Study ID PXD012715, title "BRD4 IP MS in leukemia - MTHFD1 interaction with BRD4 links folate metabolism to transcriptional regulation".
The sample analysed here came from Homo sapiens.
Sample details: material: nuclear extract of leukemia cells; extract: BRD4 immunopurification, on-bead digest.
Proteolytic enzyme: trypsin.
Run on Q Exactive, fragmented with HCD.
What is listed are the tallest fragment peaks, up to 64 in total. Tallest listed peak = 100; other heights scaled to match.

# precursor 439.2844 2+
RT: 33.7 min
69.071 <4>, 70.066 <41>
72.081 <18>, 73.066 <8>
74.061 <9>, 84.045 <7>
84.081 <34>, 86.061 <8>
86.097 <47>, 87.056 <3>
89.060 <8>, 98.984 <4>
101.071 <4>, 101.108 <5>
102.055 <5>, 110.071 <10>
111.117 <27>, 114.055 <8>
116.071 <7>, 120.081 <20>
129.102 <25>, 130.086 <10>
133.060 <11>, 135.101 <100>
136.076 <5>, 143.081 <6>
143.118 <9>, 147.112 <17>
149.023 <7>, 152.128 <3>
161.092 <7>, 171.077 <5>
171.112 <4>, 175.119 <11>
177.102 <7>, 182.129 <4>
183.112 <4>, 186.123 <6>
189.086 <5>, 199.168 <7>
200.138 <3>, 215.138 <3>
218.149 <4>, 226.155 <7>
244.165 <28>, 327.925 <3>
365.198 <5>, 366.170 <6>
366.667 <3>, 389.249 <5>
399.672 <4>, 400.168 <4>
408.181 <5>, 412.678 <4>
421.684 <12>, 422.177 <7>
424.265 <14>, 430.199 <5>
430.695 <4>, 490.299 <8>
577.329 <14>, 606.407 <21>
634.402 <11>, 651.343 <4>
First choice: RGPLPIPK (probable)
Modified residues: none
Elemental formula: C41H72N12O9
Monoisotopic mass: 876.5545 Da
Share of listed intensity explained: 37%
Backbone bonds with an ion: 3 of 7
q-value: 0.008
From protein: Proline-serine-threonine phosphatase-interacting protein 2 (PSTPIP2, Q9H939)
Residues the ladder does not order: R1-L4, P5-I6
Ions assigned: immonium P 70.066, immonium K-NH3 84.081, immonium L/I 86.097, immonium K 101.108, y1-H2O 129.102, y1-NH3 130.086, y1 147.112, y2-H2O 226.155, y2 244.165, b4 424.265, a6 606.407, b6 634.402